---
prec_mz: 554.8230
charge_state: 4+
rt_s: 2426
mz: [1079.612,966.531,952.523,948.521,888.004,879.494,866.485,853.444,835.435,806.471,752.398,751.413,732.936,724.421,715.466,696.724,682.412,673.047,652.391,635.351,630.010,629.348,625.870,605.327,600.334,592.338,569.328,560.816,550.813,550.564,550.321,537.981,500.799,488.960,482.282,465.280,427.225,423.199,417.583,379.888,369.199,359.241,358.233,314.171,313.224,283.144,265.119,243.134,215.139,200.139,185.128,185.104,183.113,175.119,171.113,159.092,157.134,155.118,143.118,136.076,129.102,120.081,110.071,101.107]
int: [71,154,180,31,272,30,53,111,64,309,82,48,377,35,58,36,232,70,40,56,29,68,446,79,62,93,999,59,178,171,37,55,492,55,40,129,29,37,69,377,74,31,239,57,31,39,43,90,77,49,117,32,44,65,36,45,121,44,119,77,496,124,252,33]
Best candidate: KALEYFTLIHAVDSLRLAR, 99%
Molecular formula: C102H166N28O27
Monoisotopic mass: 2215.2477 Da
Error: +6.8 ppm
Share of listed intensity explained: 84%
Bonds covered: 14 of 18
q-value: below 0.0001
Protein: Pyridoxal phosphate homeostasis protein (Amuc_1763, B2UMM5)
Position in protein: 87-105
Precursor neutral mass: 2215.263 Da
Annotated peaks: a1 = 101.107, Imm-H = 110.071, Imm-F = 120.081, Imm-Y = 136.076, int. AL-CO = 157.134, y1 = 175.119, b2-NH3 = 183.113, int. AL = 185.128, b2 = 200.139, int. TL = 215.139, int. LE = 243.134, b3 = 313.224, int. ALE = 314.171, y6++ = 358.233, y3 = 359.241, y10+++ = 379.888, y11+++ = 417.583, int. HAVD = 423.199, b7++ = 427.225, y8++ = 465.280, y13+++ = 488.960, y9++ = 500.799, y14+++ = 537.981, parent-H2O++++ = 550.321, parent-NH3++++ = 550.564, parent-NH3++++ M+1 = 550.813, y10-NH3++ = 560.816, y10++ = 569.328, y15+++ = 592.338, b5 = 605.327, y11++ = 625.870, y16+++ = 635.351, y17+++ = 673.047, y12++ = 682.412, y18+++ = 696.724, y13-NH3++ = 724.421, y13++ = 732.936, b13++ = 751.413, b6 = 752.398, y14++ = 806.471, b7-H2O = 835.435, b7 = 853.444, y15-NH3++ = 879.494, y15++ = 888.004, b8-H2O = 948.521, y16++ = 952.523, b8 = 966.531, b9 = 1079.612
Apparently also in the isolation window: AVTKEWDEWKALLPHVDVGLLHGR [z=5] - b2 = 171.113, y3 = 369.199, y4 = 482.282, y6 = 652.391, y8 = 866.485

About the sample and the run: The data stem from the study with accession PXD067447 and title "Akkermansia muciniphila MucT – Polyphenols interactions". Source species: Akkermansia muciniphila ATCC BAA-835. Recorded for this sample: strain: MucT (ATCC BAA-835); material: cells; medium: basal medium; treatment: vehicle control; time: 21 h. For digestion, trypsin was used. The fragmentation method was HCD, and the measurements were made on Orbitrap Exploris 480.